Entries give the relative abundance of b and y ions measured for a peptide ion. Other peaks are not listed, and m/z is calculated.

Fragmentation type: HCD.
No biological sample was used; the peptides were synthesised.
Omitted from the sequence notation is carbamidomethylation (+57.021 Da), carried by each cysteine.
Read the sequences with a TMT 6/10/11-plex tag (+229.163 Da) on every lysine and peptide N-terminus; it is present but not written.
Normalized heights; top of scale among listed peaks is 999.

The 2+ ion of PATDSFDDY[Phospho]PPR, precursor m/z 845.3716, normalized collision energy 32
175.119: 120 y1
272.172: 40 y2
369.224: 240 y3
398.260: 150 b2
499.308: 80 b3
612.254: 999 y4
614.335: 509 b4
701.367: 60 b5
727.281: 330 y5
842.308: 40 y6
848.435: 40 b6
963.462: 240 b7
989.376: 30 y7
1076.408: 270 y8
1078.489: 599 b8
1191.435: 30 y9
1292.483: 60 y10
1321.519: 180 b9
1363.520: 40 y11
1418.571: 20 b10
1515.624: 60 b11

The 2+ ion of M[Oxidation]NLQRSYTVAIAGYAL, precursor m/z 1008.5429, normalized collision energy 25
203.139: 60 y2
366.202: 20 y3
377.206: 40 b1
423.224: 30 y4
494.261: 80 y5
607.345: 40 y6
620.321: 30 b8 2+
669.856: 110 b9 2+
678.382: 40 y7
705.374: 290 b10 2+
761.916: 470 b11 2+
797.435: 609 b12 2+
825.945: 629 b13 2+
878.498: 40 y9
907.477: 869 b14 2+
942.996: 999 b15 2+
1138.588: 40 b7
1239.635: 20 b8
1338.704: 60 b9
1409.741: 40 b10
1522.825: 60 b11
1593.862: 40 b12

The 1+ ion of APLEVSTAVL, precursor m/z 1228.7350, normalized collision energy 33
231.170: 10 y2
301.207: 809 b1
398.260: 80 b2
511.344: 240 b3
640.387: 999 b4
739.455: 519 b5
826.487: 290 b6
927.535: 270 b7
928.535: 50 y9
998.572: 440 b8
1097.640: 300 b9

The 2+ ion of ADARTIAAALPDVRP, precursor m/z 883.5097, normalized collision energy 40
116.071: 60 y1
272.172: 40 y2
301.207: 40 b1
371.240: 999 y3
416.234: 130 b2
487.271: 30 b3
500.293: 20 b8 2+
535.811: 80 b9 2+
583.320: 40 y5
592.353: 90 b10 2+
643.372: 20 b4
675.896: 110 y13 2+
698.393: 140 b12 2+
747.927: 20 b13 2+
825.978: 30 b14 2+
838.478: 20 y8
909.515: 30 y9
1070.616: 70 b9
1183.700: 30 b10
1395.779: 270 b12

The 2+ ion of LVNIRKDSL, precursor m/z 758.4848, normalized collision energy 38
343.254: 250 b1
442.323: 120 b2
480.806: 30 y6 2+
556.366: 100 b3
587.361: 20 y8 2+
591.908: 60 b6 2+
649.421: 999 b7 2+
669.450: 60 b4
691.419: 70 y4
692.937: 140 b8 2+
825.551: 80 b5
847.520: 40 y5
1074.647: 60 y7
1173.715: 90 y8

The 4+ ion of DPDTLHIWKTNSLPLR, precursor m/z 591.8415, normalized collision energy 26
175.119: 118 y1
345.197: 235 b1
454.737: 999 b6 2+
511.279: 353 b7 2+
522.301: 235 b9 3+
531.986: 529 y11 3+
557.277: 176 b3
579.364: 118 y8 2+
603.363: 176 y13 3+
658.325: 59 b4
672.404: 411 y9 2+
674.056: 59 y15 3+
728.945: 294 y10 2+
771.409: 118 b5
797.475: 59 y11 2+

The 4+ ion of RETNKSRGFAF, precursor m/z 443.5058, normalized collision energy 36
166.086: 999 y1
193.639: 162 b1 2+
237.123: 191 y2
258.161: 103 b2 2+
308.684: 15 b3 2+
363.226: 88 b5 3+
365.706: 29 b4 2+
386.271: 15 b1
392.236: 118 b6 3+
463.277: 29 b8 3+
512.300: 118 b9 3+
521.306: 764 y7 2+
535.979: 88 b10 3+
578.327: 88 y8 2+
587.851: 29 b6 2+
597.314: 15 y5
628.851: 118 y9 2+
684.346: 59 y6
693.372: 59 y10 2+

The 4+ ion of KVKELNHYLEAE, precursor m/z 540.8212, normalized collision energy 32
148.060: 130 y1
219.098: 80 y2
391.604: 10 b4 3+
429.299: 20 b5 3+
467.313: 250 b6 3+
512.999: 999 b7 3+
567.354: 270 b8 3+
586.902: 10 b4 2+
605.048: 110 b9 3+
643.444: 10 b5 2+
648.062: 140 b10 3+
671.742: 30 b11 3+
700.466: 110 b6 2+
768.995: 70 b7 2+